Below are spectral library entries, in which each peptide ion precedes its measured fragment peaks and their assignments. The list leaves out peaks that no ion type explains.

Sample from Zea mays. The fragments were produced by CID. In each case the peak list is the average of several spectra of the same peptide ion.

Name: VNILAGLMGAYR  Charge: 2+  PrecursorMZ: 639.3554
214.113 10 b2+
327.195 19 b3+
341.208 3 internal-NIL
466.231 12 y4+
476.242 6 y9++
597.267 11 y5+
681.420 5 b7+
710.359 13 y6+
767.378 79 y7+
838.412 100 y8+
951.494 52 y9+
1064.581 13 y10+
Certainty: 0.99

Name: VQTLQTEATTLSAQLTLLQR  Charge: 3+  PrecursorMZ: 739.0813
228.130 10 b2+
303.170 9 y2+
329.174 12 b3+
416.255 24 y3+
424.248 9 b4-H2O+
427.259 8 y7-H2O++
442.258 9 b4+
529.337 30 y4+
570.316 19 b5+
630.384 100 y5+
653.353 8 b6-H2O+
671.361 13 b6+
743.467 80 y6+
782.397 13 b7-H2O+
800.403 19 b7+
853.429 10 b8-H2O+
854.499 10 y7-NH3+
871.438 22 b8+
871.524 66 y7+
878.474 11 y16-H2O++
925.534 7 y8-NH3+
942.561 47 y8+
954.475 17 b9-H2O+
972.486 13 b9+
1011.587 7 y9-H2O+
1012.569 12 y9-NH3+
1029.590 66 y9+
1055.521 20 b10-H2O+
1073.532 9 b10+
1142.674 13 y10+
Certainty: 0.99

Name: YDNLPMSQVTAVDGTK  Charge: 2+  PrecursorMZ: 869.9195
279.092 12 b2+
305.175 4 y3+
365.139 4 a3+
393.133 100 b3+
420.201 16 y4+
478.222 58 a4+
489.193 5 b4-NH3+
506.216 67 b4+
519.268 9 y5+
575.270 3 a5+
590.304 11 y6+
603.266 8 b5+
617.301 40 y12++
673.843 10 y13++
691.351 24 y7+
730.862 5 y14++
731.364 6 y14++ isotope
734.306 8 b6+
788.375 2 y15++
790.418 17 y8+
804.316 3 b7-NH3+
821.336 6 b7+
860.900 8 precursor-H2O++
861.401 15 precursor-NH3++
918.477 12 y9+
949.396 5 b8+
1005.507 23 y10+
1048.463 6 b9+
1136.546 10 y11+
1149.510 3 b10+
1233.599 94 y12+
1346.683 4 y13+
Certainty: 0.99

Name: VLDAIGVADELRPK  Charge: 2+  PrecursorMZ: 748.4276
213.155 3 b2+
328.182 24 b3+
329.181 4 b3+ isotope
371.224 9 a4+
399.215 38 b4+
400.257 4 y3+
413.232 5 internal-LDAI
484.303 7 a5+
492.765 2 y9++
512.298 9 b5+
513.336 5 y4+
549.308 9 y10++
551.307 4 b6-H2O+
569.325 7 b6+
584.827 5 y11++
624.372 2 y5-H2O+
633.333 3 y12-H2O++
642.344 8 y12++
642.383 15 y5+
668.389 5 b7+
698.887 5 y13++
699.377 2 y13++ isotope
739.911 5 precursor-NH3++
757.406 23 y6+
828.445 52 y7+
854.455 3 b9+
927.512 21 y8+
966.516 2 y9-H2O+
967.514 4 y9-NH3+
984.531 100 y9+
1097.622 15 y10+
1098.617 17 y10+ isotope
1168.642 2 y11+
1265.654 2 y12-H2O+
1283.678 18 y12+
Certainty: 0.99